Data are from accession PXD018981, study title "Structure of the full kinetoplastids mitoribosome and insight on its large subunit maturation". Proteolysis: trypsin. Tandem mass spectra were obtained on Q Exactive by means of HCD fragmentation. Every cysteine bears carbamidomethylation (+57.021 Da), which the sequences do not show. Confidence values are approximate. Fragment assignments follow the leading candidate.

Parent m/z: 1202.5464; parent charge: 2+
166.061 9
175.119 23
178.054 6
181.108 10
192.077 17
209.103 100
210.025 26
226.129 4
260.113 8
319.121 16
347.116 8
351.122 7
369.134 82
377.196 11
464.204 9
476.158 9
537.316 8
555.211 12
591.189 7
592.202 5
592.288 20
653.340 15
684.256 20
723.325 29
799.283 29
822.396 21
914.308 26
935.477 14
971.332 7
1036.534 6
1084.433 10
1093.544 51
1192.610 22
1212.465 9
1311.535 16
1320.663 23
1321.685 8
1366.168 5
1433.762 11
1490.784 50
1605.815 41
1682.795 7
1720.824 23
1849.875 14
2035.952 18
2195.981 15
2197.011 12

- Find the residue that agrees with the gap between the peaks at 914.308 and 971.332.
  The residue mass of glycine (G) is 57.021, which matches the gap of 57.024.

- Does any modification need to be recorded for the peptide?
  Yes. On the peptide: deamidation on N7.

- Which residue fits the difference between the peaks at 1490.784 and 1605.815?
  gap=115.031; residue=asparagine (N) with deamidation; residue mass=115.027

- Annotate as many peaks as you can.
  209.103 -> b2, 369.134 -> b3, 1093.544 -> y10, 1490.784 -> y14, 1605.815 -> y15, 799.283 -> b6, 723.325 -> y6, 914.308 -> b7, 1320.663 -> y12, 175.119 -> y1, 1720.824 -> y16, 1192.610 -> y11, 822.396 -> y7, 592.288 -> y5, 684.256 -> b5, 2035.952 -> y18, 1311.535 -> b11, 319.121 -> CW-CO internal, 2195.981 -> y19, 935.477 -> y8, 1849.875 -> y17, 555.211 -> b4, 377.196 -> y3, 1433.762 -> y13, 181.108 -> a2, 476.158 -> CWE internal, 1212.465 -> b10, 347.116 -> CW internal, 591.189 -> CWED internal, 971.332 -> b8, 351.122 -> b3-H2O, 1036.534 -> y9

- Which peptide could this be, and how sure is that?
  AHCWEDN[Deamidated]GLQVGTLVMSQAMR
Estimated confidence: confident, 99%